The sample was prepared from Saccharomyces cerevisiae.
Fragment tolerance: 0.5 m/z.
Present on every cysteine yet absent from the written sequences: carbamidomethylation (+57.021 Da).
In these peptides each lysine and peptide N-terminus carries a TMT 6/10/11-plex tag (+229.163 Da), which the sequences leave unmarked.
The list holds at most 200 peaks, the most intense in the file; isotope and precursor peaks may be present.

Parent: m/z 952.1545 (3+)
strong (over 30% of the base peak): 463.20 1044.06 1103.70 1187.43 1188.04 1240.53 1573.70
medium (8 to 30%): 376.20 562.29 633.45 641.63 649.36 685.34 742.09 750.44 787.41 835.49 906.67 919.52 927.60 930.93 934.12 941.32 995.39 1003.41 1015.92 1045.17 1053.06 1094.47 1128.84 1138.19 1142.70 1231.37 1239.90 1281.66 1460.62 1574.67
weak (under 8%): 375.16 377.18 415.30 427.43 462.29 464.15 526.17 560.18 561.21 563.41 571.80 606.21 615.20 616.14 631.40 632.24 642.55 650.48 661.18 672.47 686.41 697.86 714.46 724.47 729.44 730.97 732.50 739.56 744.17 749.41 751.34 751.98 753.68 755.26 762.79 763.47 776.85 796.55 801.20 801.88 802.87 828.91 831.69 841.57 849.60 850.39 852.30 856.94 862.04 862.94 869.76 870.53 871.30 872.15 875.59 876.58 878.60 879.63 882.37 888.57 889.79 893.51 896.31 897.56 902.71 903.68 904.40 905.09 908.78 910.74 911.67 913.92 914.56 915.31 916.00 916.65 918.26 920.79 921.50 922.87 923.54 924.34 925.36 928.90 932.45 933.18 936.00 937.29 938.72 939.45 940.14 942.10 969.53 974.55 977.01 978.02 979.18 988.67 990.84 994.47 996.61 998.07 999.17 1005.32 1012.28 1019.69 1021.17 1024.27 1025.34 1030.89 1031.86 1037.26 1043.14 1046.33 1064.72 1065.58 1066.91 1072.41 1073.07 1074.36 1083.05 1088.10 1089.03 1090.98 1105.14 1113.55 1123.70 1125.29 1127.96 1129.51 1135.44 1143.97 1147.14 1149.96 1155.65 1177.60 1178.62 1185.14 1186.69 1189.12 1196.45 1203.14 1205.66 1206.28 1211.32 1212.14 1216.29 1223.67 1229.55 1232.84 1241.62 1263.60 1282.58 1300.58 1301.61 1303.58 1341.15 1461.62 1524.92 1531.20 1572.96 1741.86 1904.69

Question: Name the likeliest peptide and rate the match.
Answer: IGSNAYCFSACLPAYTVTSVSK
ID confidence: near certain, 99%

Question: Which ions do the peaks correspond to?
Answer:
1044.06 → b_17-18^2+
1188.04 → b_20-18^2+
463.20 → y_2
1103.70 → b_18^2+
1573.70 → b_12
1240.53 → b_21^2+
750.44 → y_5
930.93 → y_15^2+
1138.19 → b_19-18^2+
376.20 → y_1
562.29 → y_3
1281.66 → y_10
649.36 → y_4
1053.06 → b_17^2+
1574.67 → b_12 13C
1094.47 → b_18-18^2+
1460.62 → b_11
835.49 → b_6
1003.41 → b_16^2+
787.41 → b_12^2+
995.39 → b_7
464.15 → y_2 13C
631.40 → y_4-18
1300.58 → b_10
751.34 → y_5 13C
1301.61 → b_10 13C
650.48 → y_4 13C
377.18 → y_1 13C
563.41 → y_3 13C
1113.55 → y_8
1741.86 → b_14
1461.62 → b_11 13C
1229.55 → b_9